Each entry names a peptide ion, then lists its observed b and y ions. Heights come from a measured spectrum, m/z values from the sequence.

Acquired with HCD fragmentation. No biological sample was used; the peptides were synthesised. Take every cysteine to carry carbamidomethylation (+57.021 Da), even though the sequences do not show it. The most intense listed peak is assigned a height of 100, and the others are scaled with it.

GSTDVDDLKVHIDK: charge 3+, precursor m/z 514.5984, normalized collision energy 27
145.061; 20 "b2"
147.113; 14 "y1"
262.140; 13 "y2"
370.227; 7 "y6++"
375.224; 7 "y3"
426.769; 39 "y7++"
484.282; 11 "y8++"
512.283; 14 "y4"
541.796; 30 "y9++"
591.330; 63 "y10++"
611.351; 20 "y5"
640.828; 2 "b12++"
648.843; 91 "y11++"
698.341; 2 "b13++"
699.367; 100 "y12++"
739.446; 9 "y6"
852.530; 3 "y7"
967.557; 2 "y8"
1082.584; 6 "y9"

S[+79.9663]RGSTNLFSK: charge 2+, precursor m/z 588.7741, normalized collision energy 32
147.113; 41 "y1"
234.145; 100 "y2"
324.107; 2 "b2"
342.129; 2 "b6++"
381.213; 39 "y3"
398.671; 3 "b7++"
494.297; 6 "y4"
505.275; 23 "y9++"
608.340; 2 "y5"
683.251; 24 "b6"
796.335; 20 "b7"
853.441; 13 "y8"
943.403; 6 "b8"
1030.435; 2 "b9"

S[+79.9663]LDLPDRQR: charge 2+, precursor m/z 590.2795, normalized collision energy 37
175.119; 10 "y1"
287.656; 1 "y4++"
303.178; 5 "y2"
336.183; 19 "y5++"
392.725; 100 "y6++"
396.117; 1 "b3"
450.238; 6 "y7++"
459.279; 7 "y3"
506.780; 17 "y8++"
671.358; 6 "y5"

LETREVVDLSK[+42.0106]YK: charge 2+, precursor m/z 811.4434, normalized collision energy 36
147.113; 39 "y1"
243.134; 5 "b2"
310.176; 58 "y2"
480.282; 21 "y3"
567.314; 15 "y4"
680.398; 20 "y5"
690.380; 17 "y11++"
795.425; 4 "y6"
827.462; 8 "b7"
942.489; 100 "b8"
1055.573; 15 "b9"
1122.604; 5 "y9"
1142.605; 28 "b10"
1312.711; 33 "b11"

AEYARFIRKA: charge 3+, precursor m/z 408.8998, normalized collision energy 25
201.087; 9 "b2"
431.275; 7 "y7++"
512.806; 100 "y8++"
568.322; 7 "b9++"
577.327; 43 "y9++"

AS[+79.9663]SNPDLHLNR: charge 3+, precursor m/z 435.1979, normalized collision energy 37
175.119; 53 "y1"
270.156; 58 "y4++"
289.162; 29 "y2"
326.698; 23 "y5++"
384.212; 10 "y6++"
402.246; 94 "y3"
432.738; 61 "y7++"
489.759; 3 "y8++"
539.305; 82 "y4"
652.389; 100 "y5"
767.416; 62 "y6"
864.469; 62 "y7"

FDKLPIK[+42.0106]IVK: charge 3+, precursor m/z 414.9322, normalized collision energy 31
147.113; 33 "y1"
246.181; 37 "y2"
263.103; 7 "b2"
265.189; 3 "y4++"
301.171; 7 "b5++"
359.265; 23 "y3"
370.257; 20 "y6++"
391.198; 16 "b3"
442.766; 2 "b7++"
490.847; 3 "y8++"
504.282; 59 "b4"
529.371; 84 "y4"
548.360; 4 "y9++"
601.334; 18 "b5"
642.455; 18 "y5"
714.419; 6 "b6"
739.508; 100 "y6"
852.592; 22 "y7"
884.524; 4 "b7"

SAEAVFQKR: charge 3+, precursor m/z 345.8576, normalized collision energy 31
159.076; 23 "b2"
175.119; 57 "y1"
216.140; 2 "y3++"
288.119; 3 "b3"
289.674; 32 "y4++"
303.214; 19 "y2"
339.208; 21 "y5++"
359.156; 2 "b4"
374.727; 18 "y6++"
431.272; 41 "y3"
439.248; 8 "y7++"
474.767; 2 "y8++"
578.341; 100 "y4"
677.409; 30 "y5"
748.446; 23 "y6"
877.489; 1 "y7"

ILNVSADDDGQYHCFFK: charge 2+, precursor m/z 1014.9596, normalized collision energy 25
147.113; 7 "y1"
227.175; 40 "b2"
294.181; 20 "y2"
341.218; 100 "b3"
440.287; 40 "b4"
527.319; 7 "b5"
598.356; 13 "b6"
601.280; 40 "y4"
738.339; 27 "y5"
795.320; 13 "y13++"
828.410; 13 "b8"
844.854; 27 "y14++"
901.403; 20 "y6"
901.876; 87 "y15++"
943.437; 13 "b9"
958.418; 20 "y16++"
1000.458; 7 "b10"
1086.483; 40 "y8"
1128.517; 13 "b11"
1201.510; 20 "y9"
1316.536; 27 "y10"
1428.639; 13 "b13"
1431.563; 40 "y11"
1502.600; 40 "y12"
1589.633; 87 "y13"
1802.744; 13 "y15"

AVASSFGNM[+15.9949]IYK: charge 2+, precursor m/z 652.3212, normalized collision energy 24
147.113; 12 "y1"
171.113; 73 "b2"
242.150; 34 "b3"
310.176; 18 "y2"
329.182; 14 "b4"
416.214; 4 "b5"
423.260; 5 "y3"
444.718; 4 "y7++"
488.234; 11 "y8++"
531.750; 7 "y9++"
563.282; 5 "b6"
567.268; 34 "y10++"
570.296; 4 "y4"
616.803; 4 "y11++"
684.339; 8 "y5"
741.360; 61 "y6"
881.382; 2 "b9"
888.428; 48 "y7"
975.460; 57 "y8"
994.466; 5 "b10"
1062.492; 71 "y9"
1133.530; 100 "y10"
1157.530; 4 "b11"